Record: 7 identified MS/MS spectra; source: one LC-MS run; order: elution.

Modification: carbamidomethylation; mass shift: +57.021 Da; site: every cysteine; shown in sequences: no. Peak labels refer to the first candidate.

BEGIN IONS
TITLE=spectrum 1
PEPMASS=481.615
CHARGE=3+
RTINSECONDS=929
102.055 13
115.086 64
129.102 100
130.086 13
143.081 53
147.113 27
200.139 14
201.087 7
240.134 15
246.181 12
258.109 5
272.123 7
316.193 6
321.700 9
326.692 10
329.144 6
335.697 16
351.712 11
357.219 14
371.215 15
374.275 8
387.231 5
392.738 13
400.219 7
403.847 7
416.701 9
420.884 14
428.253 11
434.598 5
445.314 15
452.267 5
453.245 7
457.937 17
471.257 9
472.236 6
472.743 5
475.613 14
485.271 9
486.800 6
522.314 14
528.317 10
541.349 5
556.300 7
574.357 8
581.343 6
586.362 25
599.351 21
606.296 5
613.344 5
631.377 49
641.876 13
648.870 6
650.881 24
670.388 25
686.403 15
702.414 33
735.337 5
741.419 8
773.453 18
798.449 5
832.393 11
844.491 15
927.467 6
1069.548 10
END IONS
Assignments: {"y(1) +K": 147.113, "y(2) +V": 246.181, "y(3) +K": 374.275, "y(4) +A": 445.314, "y(5) +E": 574.357, "y(6) +G": 631.377, "y(6)++": 316.193, "y(7) +A": 702.414, "y(7)++": 351.712, "y(8) +A": 773.453, "y(8)++": 387.231, "y(9) +A": 844.491, "y(10)++ +K": 486.800, "y(11)++ +A": 522.314, "y(12)++ +K": 586.362, "y(13)++ +E": 650.881, "y(14)++ +A": 686.403, "y(14)+++": 457.937, "b(2) +AA": 143.081, "b(3) +E": 272.123, "b(4) +K": 400.219, "b(5) +A": 471.257, "b(6) +K": 599.351, "b(7) +A": 670.388, "b(7)++": 335.697, "b(8) +A": 741.419, "b(8)++": 371.215, "b(12)": 1069.548, "b(14)++ +KV": 648.870, "y(1)-H2O": 129.102, "y(1)-NH3": 130.086, "y(13)-H2O++": 641.876, "b(5)-H2O": 453.245, "b(6)-H2O": 581.343, "b(7)-H2O++": 326.692, "a(2)": 115.086, "parent-H2O+++": 475.613, "internal-KA": 200.139, "internal-AE": 201.087, "internal-AGE": 258.109, "internal-AAGE": 329.144, "internal-EAKV": 428.253, "imm E": 102.055}
Candidate: AAEKAKAAAGEAKVK
Assignment confidence: secure, 99%
Could also be: -

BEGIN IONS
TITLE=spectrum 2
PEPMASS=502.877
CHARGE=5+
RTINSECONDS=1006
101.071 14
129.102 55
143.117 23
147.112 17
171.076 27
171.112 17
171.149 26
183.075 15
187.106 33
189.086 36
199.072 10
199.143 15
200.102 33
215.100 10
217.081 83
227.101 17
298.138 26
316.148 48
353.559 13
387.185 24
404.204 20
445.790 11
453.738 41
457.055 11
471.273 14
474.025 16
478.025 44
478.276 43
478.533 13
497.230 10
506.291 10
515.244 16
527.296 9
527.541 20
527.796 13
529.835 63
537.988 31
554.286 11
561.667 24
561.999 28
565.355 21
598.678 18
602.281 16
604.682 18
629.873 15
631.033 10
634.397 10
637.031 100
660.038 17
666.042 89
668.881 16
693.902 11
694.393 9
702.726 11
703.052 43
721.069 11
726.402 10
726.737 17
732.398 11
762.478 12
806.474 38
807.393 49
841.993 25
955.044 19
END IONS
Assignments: {"y(1) +K": 147.112, "y(5)": 506.291, "y(7) +KK": 762.478, "y(8)++ +K": 445.790, "y(10)++ +PA": 529.835, "y(10)+++": 353.559, "y(11)++ +A": 565.355, "y(12)++ +E": 629.873, "y(13)++ +Q": 693.902, "y(15)++ +PK": 806.474, "y(15)+++": 537.988, "y(16)++ +A": 841.993, "y(16)+++": 561.667, "y(17)+++ +E": 604.682, "y(18)++ +P": 955.044, "y(18)+++": 637.031, "y(19)+++ +S": 666.042, "y(21)+++ +AQ": 732.398, "b(2) +TD": 217.081, "b(3) +V": 316.148, "b(4) +A": 387.185, "b(5) +Q": 515.244, "b(6) +S": 602.281, "y(1)-H2O": 129.102, "b(2)-H2O": 199.072, "b(3)-H2O": 298.138, "b(5)-H2O": 497.230, "a(2)": 189.086, "internal-VA-CO": 143.117, "internal-VA": 171.112, "internal-DV-CO": 187.106, "internal-AQ": 200.102, "internal-DV": 215.100, "internal-PE": 227.101, "imm Q": 101.071, "y(16)+++ M+1": 561.999}
Candidate: TDVAQSPEAPKQEAPAKKKSGSKK
Assignment confidence: secure, 99%
Could also be: -

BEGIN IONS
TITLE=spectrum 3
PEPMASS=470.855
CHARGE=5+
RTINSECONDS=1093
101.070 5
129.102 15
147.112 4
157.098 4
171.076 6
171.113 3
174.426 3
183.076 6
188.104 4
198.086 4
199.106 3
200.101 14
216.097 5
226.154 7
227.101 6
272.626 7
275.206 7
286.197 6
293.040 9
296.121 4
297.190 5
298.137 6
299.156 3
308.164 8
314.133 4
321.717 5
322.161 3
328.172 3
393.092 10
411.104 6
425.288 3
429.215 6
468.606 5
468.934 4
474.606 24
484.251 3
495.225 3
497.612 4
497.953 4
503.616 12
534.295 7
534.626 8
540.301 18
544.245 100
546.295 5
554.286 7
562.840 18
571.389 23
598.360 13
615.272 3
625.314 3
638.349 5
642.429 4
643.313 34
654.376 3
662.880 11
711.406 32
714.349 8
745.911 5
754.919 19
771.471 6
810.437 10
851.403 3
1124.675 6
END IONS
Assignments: {"y(1) +K": 147.112, "y(2) +K": 275.206, "y(5) +PAK": 571.389, "y(5)++": 286.197, "y(6) +A": 642.429, "y(6)++": 321.717, "y(7) +E": 771.471, "y(10) +PKQ": 1124.675, "y(10)++": 562.840, "y(11)++ +A": 598.360, "y(12)++ +E": 662.880, "y(13)++ +P": 711.406, "y(13)+++": 474.606, "y(14)++ +S": 754.919, "y(14)+++": 503.616, "b(3) +GRN": 328.172, "b(4) +T": 429.215, "b(5) +D": 544.245, "b(5)++": 272.626, "b(6) +V": 643.313, "b(6)++": 322.161, "b(7) +A": 714.349, "y(1)-H2O": 129.102, "y(14)-H2O++": 745.911, "y(15)-NH3++": 810.437, "internal-VA": 171.113, "internal-NT-CO": 188.104, "internal-NT-H2O": 198.086, "internal-PE-CO": 199.106, "internal-AQ": 200.101, "internal-NT": 216.097, "internal-PK": 226.154, "internal-PE": 227.101, "internal-SPE-H2O": 296.121, "internal-APK": 297.190, "internal-PEA": 298.137, "internal-SPE": 314.133, "internal-PAKK": 425.288, "imm Q": 101.070}
Candidate: GRNTDVAQSPEAPKQEAPAKKK
Assignment confidence: secure, 99%
Could also be: -

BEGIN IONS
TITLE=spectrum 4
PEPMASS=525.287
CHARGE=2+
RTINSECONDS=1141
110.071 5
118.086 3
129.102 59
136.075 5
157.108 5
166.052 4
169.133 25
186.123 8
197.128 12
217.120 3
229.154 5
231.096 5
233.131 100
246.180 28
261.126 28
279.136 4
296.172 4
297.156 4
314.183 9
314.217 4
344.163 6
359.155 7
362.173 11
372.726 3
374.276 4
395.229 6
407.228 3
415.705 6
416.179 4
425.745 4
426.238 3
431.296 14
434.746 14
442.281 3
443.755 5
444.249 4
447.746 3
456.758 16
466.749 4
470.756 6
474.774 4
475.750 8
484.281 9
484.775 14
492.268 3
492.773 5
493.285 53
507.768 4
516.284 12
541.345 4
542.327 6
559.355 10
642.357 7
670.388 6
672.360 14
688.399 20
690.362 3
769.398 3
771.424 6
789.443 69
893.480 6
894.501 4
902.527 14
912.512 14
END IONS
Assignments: {"y(1) +V": 118.086, "y(2) +K": 246.180, "y(3) +K": 374.276, "y(4) +G": 431.296, "y(5) +Q": 559.355, "y(6) +E": 688.399, "y(7) +T": 789.443, "y(7)++": 395.229, "y(8) +L": 902.527, "b(2) +M(ox)L": 261.126, "b(3) +T": 362.173, "b(8)++": 466.749, "y(2)-NH3": 229.154, "y(5)-NH3": 542.327, "y(6)-H2O": 670.388, "b(2)-CH4SO": 197.128, "b(3)-H2O": 344.163, "a(2)": 233.131, "parent-CH4SO++": 493.285, "parent-H2O++": 516.284, "internal-GK": 186.123, "internal-TE": 231.096, "internal-QGK": 314.183, "internal-GKK": 314.217, "internal-TEQ": 359.155, "internal-TEQG": 416.179}
Candidate: M(ox)LTEQGKKV
Assignment confidence: secure, 99%
Could also be: -

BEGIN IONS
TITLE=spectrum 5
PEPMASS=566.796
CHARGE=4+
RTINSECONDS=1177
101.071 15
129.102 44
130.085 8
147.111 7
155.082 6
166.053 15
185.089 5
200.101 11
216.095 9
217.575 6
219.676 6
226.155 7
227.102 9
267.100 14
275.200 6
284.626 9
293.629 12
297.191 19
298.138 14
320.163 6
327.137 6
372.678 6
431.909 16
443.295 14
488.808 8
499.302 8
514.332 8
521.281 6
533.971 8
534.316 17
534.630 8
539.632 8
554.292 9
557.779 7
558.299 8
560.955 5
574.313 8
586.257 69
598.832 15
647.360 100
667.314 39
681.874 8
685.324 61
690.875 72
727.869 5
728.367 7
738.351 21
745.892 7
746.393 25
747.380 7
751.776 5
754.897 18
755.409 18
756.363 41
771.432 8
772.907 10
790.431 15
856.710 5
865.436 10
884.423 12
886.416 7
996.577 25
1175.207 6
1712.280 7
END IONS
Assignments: {"y(1) +K": 147.111, "y(4) +PAK": 443.295, "y(5) +A": 514.332, "y(7) +QE": 771.432, "y(9) +PK": 996.577, "y(10)++ +A": 534.316, "y(11)++ +E": 598.832, "y(12)++ +P": 647.360, "y(12)+++": 431.909, "y(13)++ +S": 690.875, "y(14)++ +Q": 754.897, "y(15)++ +A": 790.431, "b(5)": 586.257, "b(5)++": 293.629, "b(6) +V": 685.324, "b(7) +A": 756.363, "b(8) +Q": 884.423, "b(14)++": 747.380, "y(1)-H2O": 129.102, "y(1)-NH3": 130.085, "y(13)-H2O++": 681.874, "y(14)-H2O++": 745.892, "y(14)-NH3++": 746.393, "b(5)-H2O++": 284.626, "b(6)-H2O": 667.314, "b(7)-H2O": 738.351, "a(7)": 728.367, "internal-AQ": 200.101, "internal-NT": 216.095, "internal-PK": 226.155, "internal-PE": 227.102, "internal-APK": 297.191, "internal-PEA": 298.138, "internal-PKQEA": 554.292, "imm Q": 101.071}
Candidate: (ac)-GRNTDVAQSPEAPKQEAPAKK
Assignment confidence: secure, 99%
Could also be: -

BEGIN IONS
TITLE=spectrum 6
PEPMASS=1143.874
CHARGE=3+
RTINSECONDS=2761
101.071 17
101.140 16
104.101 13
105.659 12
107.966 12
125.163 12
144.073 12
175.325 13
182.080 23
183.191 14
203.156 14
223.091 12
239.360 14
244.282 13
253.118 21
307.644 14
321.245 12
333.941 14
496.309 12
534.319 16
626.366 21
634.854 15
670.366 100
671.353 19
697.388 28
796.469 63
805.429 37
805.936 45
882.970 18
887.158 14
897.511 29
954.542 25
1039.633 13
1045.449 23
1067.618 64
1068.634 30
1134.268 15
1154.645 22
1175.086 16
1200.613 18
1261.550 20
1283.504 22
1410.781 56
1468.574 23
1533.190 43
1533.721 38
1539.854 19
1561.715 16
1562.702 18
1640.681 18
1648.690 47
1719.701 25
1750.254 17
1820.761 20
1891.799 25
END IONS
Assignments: {"y(1) +Y": 182.080, "y(2) +A": 253.118, "y(11)": 1045.449, "y(17)": 1648.690, "y(18) +A": 1719.701, "y(19) +T": 1820.761, "y(20) +A": 1891.799, "b(5)": 626.366, "b(6) +A": 697.388, "b(7) +V": 796.469, "b(8) +T": 897.511, "b(9) +G": 954.542, "b(10) +I": 1067.618, "b(10)++": 534.319, "b(11) +S": 1154.645, "b(12)++ +N": 634.854, "b(13)++ +A": 670.366, "b(14) +A": 1410.781, "b(16)++ +QA": 805.429, "b(18)-NH3++": 882.970, "imm Q": 101.071, "b(16)++ M+1": 805.936}
Candidate: KQLQQAVTGISNAAQATASDDASQHQGGGGGELAY
Assignment confidence: secure, 99%
Could also be: -

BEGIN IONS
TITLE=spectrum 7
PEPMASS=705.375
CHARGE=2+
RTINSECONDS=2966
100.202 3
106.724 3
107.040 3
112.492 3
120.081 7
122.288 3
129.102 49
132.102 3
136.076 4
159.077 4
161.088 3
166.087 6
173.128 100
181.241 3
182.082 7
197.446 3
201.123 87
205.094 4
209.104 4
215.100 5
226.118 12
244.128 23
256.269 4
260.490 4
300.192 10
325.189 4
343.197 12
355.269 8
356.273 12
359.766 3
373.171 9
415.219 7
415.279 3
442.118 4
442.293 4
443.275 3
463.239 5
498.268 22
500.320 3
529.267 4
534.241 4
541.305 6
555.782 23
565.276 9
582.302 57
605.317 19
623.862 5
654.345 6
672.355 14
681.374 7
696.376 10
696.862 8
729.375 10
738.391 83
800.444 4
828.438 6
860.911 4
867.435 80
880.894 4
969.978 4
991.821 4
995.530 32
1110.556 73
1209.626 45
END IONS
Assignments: {"y(1) +Y": 182.082, "y(4) +PRF": 582.302, "y(5) +V": 681.374, "y(6) +G": 738.391, "y(7) +E": 867.435, "y(8) +K": 995.530, "y(8)++": 498.268, "y(9) +D": 1110.556, "y(9)++": 555.782, "y(10) +V": 1209.626, "y(10)++": 605.317, "b(2) +SI": 201.123, "b(3) +V": 300.192, "b(4) +D": 415.219, "b(6) +KE": 672.355, "b(7) +G": 729.375, "b(8) +V": 828.438, "b(10)++ +PR": 541.305, "y(4)-NH3": 565.276, "b(6)-H2O": 654.345, "a(2)": 173.128, "a(8)": 800.444, "parent-NH3++": 696.862, "internal-VD": 215.100, "internal-DK": 244.128, "internal-VDK": 343.197, "internal-DKE": 373.171, "imm F": 120.081, "imm Y": 136.076}
Candidate: SIVDKEGVPRFY
Assignment confidence: secure, 99%
Could also be: -

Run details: This sample is of Homo sapiens origin. Fragmentation method: HCD.